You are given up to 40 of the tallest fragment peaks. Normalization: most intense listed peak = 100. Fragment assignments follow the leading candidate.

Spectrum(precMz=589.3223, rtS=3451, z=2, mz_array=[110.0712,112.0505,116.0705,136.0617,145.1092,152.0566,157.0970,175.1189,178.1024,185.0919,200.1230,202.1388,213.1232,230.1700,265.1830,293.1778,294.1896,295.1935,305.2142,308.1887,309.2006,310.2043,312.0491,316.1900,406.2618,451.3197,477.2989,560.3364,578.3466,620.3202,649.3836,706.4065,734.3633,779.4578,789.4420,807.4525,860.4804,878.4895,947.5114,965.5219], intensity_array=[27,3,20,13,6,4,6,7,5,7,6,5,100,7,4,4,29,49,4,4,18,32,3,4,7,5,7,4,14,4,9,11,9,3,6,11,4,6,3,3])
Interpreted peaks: 116.0705: y1 | 157.0970: SP-28 internal | 185.0919: SP internal | 213.1232: y2 | 305.2142: tag ion | 406.2618: b1 | 477.2989: b2 | 560.3364: b3-18 | 578.3466: b3 | 649.3836: b4 | 706.4065: b5 | 779.4578: a6 | 789.4420: b6-18 | 807.4525: b6 | 860.4804: b7-18 | 878.4895: b7 | 947.5114: b8-18 | 965.5219: b8
Interpretation: [+304.2071]-TATAGTASPP
Confidence: confident
Other possibilities: none
Modifications: a TMTpro tag on the N-terminus; Elemental formula: C44[13C]7H85N11[15N]2O18; Share of listed intensity explained: 48%; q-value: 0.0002; Organism: Homo sapiens; Residues whose order the peaks leave open: none

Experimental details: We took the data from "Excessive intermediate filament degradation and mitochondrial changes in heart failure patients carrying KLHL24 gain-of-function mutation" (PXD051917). The biological material was derived from Homo sapiens. Digested with trypsin. Acquisition details: instrument Orbitrap Exploris 480, fragmentation HCD.